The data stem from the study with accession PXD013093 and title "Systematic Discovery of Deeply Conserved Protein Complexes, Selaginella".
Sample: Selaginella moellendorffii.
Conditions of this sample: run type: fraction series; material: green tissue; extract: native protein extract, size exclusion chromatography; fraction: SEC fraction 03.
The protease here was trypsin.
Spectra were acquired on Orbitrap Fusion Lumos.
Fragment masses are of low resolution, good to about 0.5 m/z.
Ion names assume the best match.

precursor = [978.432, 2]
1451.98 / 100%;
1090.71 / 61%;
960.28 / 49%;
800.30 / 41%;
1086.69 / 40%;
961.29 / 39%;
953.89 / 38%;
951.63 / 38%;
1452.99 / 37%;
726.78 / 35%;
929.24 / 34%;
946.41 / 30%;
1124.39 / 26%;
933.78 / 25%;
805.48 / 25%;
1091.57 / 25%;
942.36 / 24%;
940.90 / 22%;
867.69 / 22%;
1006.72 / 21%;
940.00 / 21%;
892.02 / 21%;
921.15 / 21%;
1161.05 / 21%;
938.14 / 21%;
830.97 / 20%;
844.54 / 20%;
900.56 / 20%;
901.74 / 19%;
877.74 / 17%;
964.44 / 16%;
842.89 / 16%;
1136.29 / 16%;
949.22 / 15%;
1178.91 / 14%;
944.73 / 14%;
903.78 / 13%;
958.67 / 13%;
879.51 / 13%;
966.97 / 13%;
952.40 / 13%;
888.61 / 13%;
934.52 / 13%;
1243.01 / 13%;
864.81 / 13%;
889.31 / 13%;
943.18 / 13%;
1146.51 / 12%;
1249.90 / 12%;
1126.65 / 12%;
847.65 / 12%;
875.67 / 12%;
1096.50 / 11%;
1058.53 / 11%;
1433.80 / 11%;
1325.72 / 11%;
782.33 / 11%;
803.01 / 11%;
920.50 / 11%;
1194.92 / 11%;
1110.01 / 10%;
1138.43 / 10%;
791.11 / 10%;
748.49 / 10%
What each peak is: {"y8": 1090.71, "y11 +PTY": 1451.98, "y11++": 726.78, "y12++ +M[Oxidation]": 800.30, "y14++ +LE": 921.15, "y8 isotope": 1091.57, "y11 isotope": 1452.99}
Rank 1: DLEM[Oxidation]PTYTNQYVM[Oxidation]YR, 0.95
Formula: C85H126N20O29S2
Calculated monoisotopic mass: 1954.8441 Da
Explained intensity: 24%
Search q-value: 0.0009
Neutral mass: 1954.849 Da